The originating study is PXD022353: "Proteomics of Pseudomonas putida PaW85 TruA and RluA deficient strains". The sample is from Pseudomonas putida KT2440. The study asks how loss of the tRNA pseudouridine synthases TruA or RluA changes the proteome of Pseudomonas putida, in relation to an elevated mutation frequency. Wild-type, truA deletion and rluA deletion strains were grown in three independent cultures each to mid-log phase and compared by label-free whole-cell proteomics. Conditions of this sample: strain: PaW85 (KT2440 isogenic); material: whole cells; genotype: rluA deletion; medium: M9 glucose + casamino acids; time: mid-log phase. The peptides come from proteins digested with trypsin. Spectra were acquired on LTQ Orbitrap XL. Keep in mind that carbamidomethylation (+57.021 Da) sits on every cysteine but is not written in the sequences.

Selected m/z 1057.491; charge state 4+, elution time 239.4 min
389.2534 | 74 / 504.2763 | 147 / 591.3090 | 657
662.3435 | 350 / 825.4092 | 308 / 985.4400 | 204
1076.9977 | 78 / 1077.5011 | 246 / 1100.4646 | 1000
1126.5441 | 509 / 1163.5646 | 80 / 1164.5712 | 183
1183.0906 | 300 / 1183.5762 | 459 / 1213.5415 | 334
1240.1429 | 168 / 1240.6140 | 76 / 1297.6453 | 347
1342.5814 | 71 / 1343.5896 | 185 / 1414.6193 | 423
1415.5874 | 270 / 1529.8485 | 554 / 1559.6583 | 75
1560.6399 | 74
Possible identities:
  NGCILHYQQNDATLKDGDLVLIDAGCEIDCYASDITR (probable)
PTMs: only the fixed ones | Calculated mass: 4225.9355 Da | Bonds covered: 12 of 36 | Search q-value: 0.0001 | Observed mass: 4225.935 Da | Order taken from the database: N1-D11, T13-A24, G25-C26, I35-R37
Fragment matches: {"y3": 389.2534, "y4": 504.2763, "y5": 591.3090, "y6": 662.3435, "y7": 825.4092, "y8": 985.4400, "y9": 1100.4646, "y10": 1213.5415, "y11": 1342.5814, "y13": 1559.6583, "b11": 1343.5896, "b12": 1414.6193}